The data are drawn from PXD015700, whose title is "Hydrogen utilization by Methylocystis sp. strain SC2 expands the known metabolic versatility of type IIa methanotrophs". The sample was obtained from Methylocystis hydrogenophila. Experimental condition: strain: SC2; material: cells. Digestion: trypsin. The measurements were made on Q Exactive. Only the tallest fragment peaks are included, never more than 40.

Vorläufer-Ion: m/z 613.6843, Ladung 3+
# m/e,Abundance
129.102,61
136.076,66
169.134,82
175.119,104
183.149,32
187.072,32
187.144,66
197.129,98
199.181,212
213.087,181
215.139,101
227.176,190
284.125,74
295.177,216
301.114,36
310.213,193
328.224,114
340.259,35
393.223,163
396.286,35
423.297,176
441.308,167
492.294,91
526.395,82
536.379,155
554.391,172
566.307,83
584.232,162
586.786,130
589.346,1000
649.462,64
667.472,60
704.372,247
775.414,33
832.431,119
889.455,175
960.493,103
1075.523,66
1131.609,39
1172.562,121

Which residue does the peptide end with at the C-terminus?
Arginine, symbol R.

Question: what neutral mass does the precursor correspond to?
From (m/z − 1.00728) × 3 we get 1838.031 Da.

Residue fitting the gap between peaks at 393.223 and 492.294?
Taking the difference yields 99.071, in agreement with valine (V), residue mass 99.068.

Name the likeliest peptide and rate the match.
LLLTLLPDAGGADPVAFR, probability 99%

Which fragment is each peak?
y1: 175.119
y3: 393.223
y4: 492.294
y5: 589.346
y5^2: 295.177
y6: 704.372
y7: 775.414
y8: 832.431
y9: 889.455
y10: 960.493
y11: 1075.523
y12: 1172.562
y12^2: 586.786
b2: 227.176
b3: 340.259
b4: 441.308
b5: 554.391
b6: 667.472
b4-H2O: 423.297
b5-H2O: 536.379
b6-H2O: 649.462
a2: 199.181
a5: 526.395
PV-CO internal: 169.134
DA internal: 187.072
LT-CO internal: 187.144
PV internal: 197.129
PD internal: 213.087
LT internal: 215.139
PDA internal: 284.125
DAGG internal: 301.114
LLT-H2O internal: 310.213
LLT internal: 328.224

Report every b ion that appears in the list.
b2, b3, b4, b5 and b6.